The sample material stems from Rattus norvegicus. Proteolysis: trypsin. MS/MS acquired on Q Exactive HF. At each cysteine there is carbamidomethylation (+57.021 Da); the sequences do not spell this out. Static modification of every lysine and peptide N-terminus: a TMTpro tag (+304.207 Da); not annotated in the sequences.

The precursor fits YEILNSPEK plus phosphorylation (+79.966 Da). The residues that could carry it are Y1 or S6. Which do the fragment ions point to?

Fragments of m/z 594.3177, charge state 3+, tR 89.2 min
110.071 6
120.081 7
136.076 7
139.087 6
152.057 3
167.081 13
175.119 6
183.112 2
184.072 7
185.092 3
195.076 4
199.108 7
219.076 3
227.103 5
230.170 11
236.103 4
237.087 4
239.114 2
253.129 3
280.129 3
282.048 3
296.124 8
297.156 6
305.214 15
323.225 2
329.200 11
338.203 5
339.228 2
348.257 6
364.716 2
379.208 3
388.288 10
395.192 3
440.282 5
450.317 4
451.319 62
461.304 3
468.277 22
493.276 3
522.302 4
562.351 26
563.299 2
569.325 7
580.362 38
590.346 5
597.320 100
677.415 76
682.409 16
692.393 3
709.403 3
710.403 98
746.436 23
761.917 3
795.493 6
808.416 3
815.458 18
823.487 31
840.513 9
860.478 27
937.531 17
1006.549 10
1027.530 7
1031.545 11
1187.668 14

Modification at S6 explains b2 at 597.320, b3 at 710.403 and b4 at 823.487; modification at Y1 does not. The modification lies on S6, hence YEILNS(ph)PEK.

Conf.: near certain, 99%
Identified fragments: 136.076 [imm Y] | 199.108 [internal-PE-CO] | 227.103 [internal-PE] | 282.048 [internal-NS(ph)] | 305.214 [whole tag] | 440.282 [a1] | 451.319 [y1] | 468.277 [b1] | 562.351 [y2-H2O] | 569.325 [a2] | 580.362 [y2] | 597.320 [b2] | 677.415 [y3] | 682.409 [a3] | 692.393 [b3-H2O] | 710.403 [b3] | 746.436 [y4-H3PO4] | 795.493 [a4] | 823.487 [b4] | 860.478 [y5-H3PO4] | 937.531 [b5] | 1006.549 [b6-H3PO4]